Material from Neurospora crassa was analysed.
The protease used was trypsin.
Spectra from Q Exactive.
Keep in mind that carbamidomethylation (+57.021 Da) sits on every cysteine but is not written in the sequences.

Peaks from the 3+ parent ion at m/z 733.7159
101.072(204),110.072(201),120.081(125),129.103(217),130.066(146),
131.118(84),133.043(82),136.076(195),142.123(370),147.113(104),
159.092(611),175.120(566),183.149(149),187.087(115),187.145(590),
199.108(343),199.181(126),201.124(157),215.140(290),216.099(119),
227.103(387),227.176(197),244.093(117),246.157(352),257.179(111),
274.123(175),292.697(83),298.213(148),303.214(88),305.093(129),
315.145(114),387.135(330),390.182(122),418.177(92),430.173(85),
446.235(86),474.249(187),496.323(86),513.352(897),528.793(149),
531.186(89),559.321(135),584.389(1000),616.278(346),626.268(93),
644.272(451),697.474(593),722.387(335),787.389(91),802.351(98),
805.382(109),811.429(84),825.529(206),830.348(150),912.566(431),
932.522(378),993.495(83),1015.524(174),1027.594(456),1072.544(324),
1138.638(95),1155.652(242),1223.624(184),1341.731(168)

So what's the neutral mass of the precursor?
2198.126 Da [(m/z − 1.00728) × 3].

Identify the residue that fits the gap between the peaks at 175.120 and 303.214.
The gap equals 128.094 and corresponds to lysine (K), which has a residue mass of 128.095.

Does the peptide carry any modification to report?
No modification to report.

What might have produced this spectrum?
ITPECSGLWQDSQIAPLKR (very high, 99%)

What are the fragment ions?
* 101.072 = immonium Q
* 133.043 = immonium C(cam)
* 159.092 = immonium W
* 175.120 = y1
* 187.145 = a2
* 199.108 = int TP
* 215.140 = b2
* 216.099 = int SQ
* 227.103 = int PE
* 244.093 = int QD
* 257.179 = y4^2
* 292.697 = y5^2
* 303.214 = y2
* 305.093 = int CSG
* 315.145 = int WQ
* 387.135 = int PEC
* 418.177 = int CSGL
* 430.173 = int WQD
* 496.323 = y4-17
* 513.352 = y4
* 531.186 = int PECSG
* 584.389 = y5
* 644.272 = int PECSGL
* 697.474 = y6
* 825.529 = y7
* 912.566 = y8
* 1027.594 = y9
* 1155.652 = y10
* 1341.731 = y11